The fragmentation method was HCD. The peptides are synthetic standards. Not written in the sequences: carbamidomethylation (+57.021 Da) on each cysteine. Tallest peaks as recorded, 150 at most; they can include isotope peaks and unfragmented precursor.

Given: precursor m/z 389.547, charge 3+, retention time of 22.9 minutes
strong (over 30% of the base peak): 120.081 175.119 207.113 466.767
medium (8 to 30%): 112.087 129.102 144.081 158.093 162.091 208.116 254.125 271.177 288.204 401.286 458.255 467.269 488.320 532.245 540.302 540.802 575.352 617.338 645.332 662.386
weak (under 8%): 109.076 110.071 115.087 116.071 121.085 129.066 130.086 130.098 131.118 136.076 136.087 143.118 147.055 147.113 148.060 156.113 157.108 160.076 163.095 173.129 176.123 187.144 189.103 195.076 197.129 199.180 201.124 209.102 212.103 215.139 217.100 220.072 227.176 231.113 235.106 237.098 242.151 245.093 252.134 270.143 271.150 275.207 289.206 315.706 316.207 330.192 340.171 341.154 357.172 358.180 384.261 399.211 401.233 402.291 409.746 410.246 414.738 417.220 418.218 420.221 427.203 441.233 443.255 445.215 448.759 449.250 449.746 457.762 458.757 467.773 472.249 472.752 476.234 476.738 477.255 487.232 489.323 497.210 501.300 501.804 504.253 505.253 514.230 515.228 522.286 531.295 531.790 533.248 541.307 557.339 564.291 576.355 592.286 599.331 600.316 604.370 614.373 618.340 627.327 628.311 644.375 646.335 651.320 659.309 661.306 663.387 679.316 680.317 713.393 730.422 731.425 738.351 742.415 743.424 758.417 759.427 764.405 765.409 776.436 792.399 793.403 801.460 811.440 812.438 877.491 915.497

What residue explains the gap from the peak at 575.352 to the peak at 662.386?
Here the gap is 87.034, a match for serine (S) with its residue mass of 87.032.

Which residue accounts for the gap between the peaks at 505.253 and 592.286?
They sit 87.033 apart, and that matches serine (S) (residue mass 87.032).

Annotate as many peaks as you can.
175.119 y1 +R, 288.204 y2 +I, 401.286 y3 +L, 488.320 y4 +S, 575.352 y5 +S, 662.386 y6 +S, 409.746 y7++ +R, 466.767 y8++ +N, 540.302 y9++ +F, 235.106 b2 +SF, 505.253 b4 +NR, 592.286 b5 +S, 679.316 b6 +S, 157.108 y1-H2O, 158.093 y1-NH3, 271.177 y2-NH3, 384.261 y3-NH3, 557.339 y5-H2O, 644.375 y6-H2O, 801.460 y7-NH3, 401.233 y7-NH3++, 915.497 y8-NH3, 457.762 y8-H2O++, 458.255 y8-NH3++, 531.295 y9-H2O++, 531.790 y9-NH3++, 217.100 b2-H2O, 661.306 b6-H2O, 207.113 a2, 477.255 a4, 564.291 a5, 651.320 a6, 173.129 int(SL-CO), 199.180 int(LI-CO), 201.124 int(SL), 227.176 int(LI), 271.150 int(NR), 418.218 int(FNR), 445.215 int(NRSS), 112.087 imm R-NH3, 120.081 imm F, 121.085 imm F isotope, 176.123 y1 isotope, 208.116 a2 isotope, 289.206 y2 isotope, 402.291 y3 isotope, 410.246 y7++ isotope, 458.757 y8-NH3++ isotope, 467.269 y8++ isotope, 467.773 y8++ 2nd isotope, 489.323 y4 isotope, 540.802 y9++ isotope, 541.307 y9++ 2nd isotope, 576.355 y5 isotope, 663.387 y6 isotope, 680.317 b6 isotope

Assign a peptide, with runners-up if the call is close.
SFNRSSSLIR
Chance of being right: 0.99
Next best: nothing close

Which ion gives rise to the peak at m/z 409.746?
m/z 409.746 is due to y7++, that is, the last 7 residues (RSSSLIR), charge 2+.